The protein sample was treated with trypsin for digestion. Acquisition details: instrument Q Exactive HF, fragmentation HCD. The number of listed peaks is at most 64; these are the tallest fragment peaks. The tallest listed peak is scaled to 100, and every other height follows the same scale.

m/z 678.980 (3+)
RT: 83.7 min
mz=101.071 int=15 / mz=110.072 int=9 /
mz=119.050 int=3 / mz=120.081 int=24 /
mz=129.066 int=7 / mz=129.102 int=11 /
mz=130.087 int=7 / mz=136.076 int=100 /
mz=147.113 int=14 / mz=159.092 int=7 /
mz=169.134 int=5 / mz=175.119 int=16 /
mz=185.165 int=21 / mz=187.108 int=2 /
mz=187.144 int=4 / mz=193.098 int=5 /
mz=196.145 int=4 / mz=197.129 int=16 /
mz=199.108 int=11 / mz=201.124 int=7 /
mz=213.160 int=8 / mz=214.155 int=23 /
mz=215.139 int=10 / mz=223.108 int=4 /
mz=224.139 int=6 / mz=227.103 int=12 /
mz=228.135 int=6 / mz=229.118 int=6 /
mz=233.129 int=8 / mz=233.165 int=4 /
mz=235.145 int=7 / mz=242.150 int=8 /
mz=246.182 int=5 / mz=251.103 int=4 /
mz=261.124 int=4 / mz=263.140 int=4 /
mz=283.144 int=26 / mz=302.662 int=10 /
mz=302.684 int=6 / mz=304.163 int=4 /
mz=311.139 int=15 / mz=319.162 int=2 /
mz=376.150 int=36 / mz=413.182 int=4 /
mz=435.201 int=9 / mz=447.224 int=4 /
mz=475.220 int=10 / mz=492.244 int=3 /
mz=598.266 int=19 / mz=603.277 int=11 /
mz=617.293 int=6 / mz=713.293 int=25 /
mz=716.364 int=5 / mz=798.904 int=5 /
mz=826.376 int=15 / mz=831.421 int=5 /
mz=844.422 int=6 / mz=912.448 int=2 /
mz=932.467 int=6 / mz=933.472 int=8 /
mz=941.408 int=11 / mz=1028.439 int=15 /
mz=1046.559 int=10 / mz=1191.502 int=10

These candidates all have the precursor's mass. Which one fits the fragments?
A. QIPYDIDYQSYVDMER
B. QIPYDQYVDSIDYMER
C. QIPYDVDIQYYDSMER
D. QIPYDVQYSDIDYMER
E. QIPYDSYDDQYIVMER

QIPYDVQYSDIDYMER, choice D. The counts of b and y ions that match are 5 for A, 9 for B, 6 for C, 13 for D and 5 for E.

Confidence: firm
Peak assignments:
y1 175.119
y2 304.163
y3 435.201
y4 598.266
y5 713.293
y6 826.376
y7 941.408
y8 1028.439
y9 1191.502
b2 242.150
b5 617.293
b6 716.364
b7 844.422
b2-H2O 224.139
a1 101.071
a2 214.155
internal DI-CO 201.124
internal YS-CO 223.108
internal VQ 228.135
internal DI 229.118
internal PY-CO 233.129
internal YS 251.103
internal PY 261.124
internal PYD 376.150
internal PYDV 475.220
internal PYDVQ 603.277
imm. Y 136.076